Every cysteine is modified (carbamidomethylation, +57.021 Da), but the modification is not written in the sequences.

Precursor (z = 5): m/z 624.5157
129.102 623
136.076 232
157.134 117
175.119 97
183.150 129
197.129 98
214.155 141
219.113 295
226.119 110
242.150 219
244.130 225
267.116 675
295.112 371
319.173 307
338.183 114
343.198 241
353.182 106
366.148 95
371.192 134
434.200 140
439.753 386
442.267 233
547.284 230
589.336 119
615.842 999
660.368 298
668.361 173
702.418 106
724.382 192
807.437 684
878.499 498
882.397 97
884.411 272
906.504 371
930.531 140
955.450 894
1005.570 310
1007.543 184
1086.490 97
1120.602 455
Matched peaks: none
Candidate: not identified

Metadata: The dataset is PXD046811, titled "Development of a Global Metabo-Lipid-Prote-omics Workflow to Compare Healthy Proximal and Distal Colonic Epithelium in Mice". Source species: Mus musculus. Conditions of this sample: genotype: wild type; health: healthy. The sample was digested using trypsin. Fragmentation was carried out by HCD, with Q Exactive HF-X as the instrument.